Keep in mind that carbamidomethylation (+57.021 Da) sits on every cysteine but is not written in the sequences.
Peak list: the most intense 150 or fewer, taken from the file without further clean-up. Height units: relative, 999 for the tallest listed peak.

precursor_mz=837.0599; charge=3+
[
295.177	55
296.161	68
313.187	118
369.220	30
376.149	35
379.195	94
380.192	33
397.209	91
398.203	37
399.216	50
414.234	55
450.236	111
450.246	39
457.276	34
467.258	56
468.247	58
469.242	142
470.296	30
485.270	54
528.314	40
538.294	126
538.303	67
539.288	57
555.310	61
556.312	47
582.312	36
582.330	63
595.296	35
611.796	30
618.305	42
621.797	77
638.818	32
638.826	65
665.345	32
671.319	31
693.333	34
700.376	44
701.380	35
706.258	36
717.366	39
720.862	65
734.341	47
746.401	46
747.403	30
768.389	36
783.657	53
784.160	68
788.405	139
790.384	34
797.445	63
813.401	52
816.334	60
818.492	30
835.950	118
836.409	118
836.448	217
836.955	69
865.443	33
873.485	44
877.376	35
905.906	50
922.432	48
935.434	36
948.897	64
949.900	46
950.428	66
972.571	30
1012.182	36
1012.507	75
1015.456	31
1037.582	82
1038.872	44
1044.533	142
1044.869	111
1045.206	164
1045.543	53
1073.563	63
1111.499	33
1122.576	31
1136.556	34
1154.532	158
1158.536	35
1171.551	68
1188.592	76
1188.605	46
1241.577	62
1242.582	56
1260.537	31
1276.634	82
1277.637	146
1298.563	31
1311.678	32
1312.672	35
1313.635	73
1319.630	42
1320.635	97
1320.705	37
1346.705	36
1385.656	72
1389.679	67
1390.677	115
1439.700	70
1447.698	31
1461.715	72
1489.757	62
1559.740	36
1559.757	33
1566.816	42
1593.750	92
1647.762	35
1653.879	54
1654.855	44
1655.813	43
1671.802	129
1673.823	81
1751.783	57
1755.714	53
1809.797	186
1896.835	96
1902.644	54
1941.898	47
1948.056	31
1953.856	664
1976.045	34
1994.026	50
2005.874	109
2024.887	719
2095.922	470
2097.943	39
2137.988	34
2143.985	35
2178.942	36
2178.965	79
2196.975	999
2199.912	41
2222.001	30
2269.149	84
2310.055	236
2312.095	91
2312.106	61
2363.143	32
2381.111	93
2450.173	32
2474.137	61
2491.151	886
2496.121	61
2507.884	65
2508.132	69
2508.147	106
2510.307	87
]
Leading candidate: QAITAAGSGCMAAMDAEKYLAELH
Match confidence: very strong, 99%
Modified residues: only the fixed ones | Formula: C105H169N29O36S3 | Share of listed intensity explained: 39% | Bond coverage: 17 of 23 | Protein match: Thioredoxin reductase (trxB, A0A3M7TGU9) | Protein positions: 290-313 | Neutral mass: 2508.158 Da
Peak assignments: 295.177 b3-H2O | 296.161 b3-NH3 | 313.187 b3 | 380.192 y3-H2O | 397.209 b4-NH3 | 398.203 y3 | 414.234 b4 | 457.276 a5 | 467.258 b5-H2O | 468.247 b5-NH3 | 469.242 y4 | 485.270 b5 | 538.294 b6-H2O | 539.288 b6-NH3 | 582.330 y5 | 873.485 y7 | 1073.563 y9 | 1171.551 y10-NH3 | 1188.592 y10 | 1319.630 y11 | 1390.677 y12 | 1461.715 y13 | 1809.797 y16 | 1896.835 y17 | 1953.856 y18 | 2024.887 y19 | 2095.922 y20 | 2178.965 y21-H2O | 2196.975 y21 | 2310.055 y22 | 2381.111 y23

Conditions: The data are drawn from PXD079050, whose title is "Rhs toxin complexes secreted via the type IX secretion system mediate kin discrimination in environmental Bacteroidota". Source organism: Chryseobacterium nematophagum. Conditions of this sample: material: culture supernatant (secreted proteins); time: overnight culture; extract: TCA precipitation. Cleavage enzyme: trypsin. Run on timsTOF HT.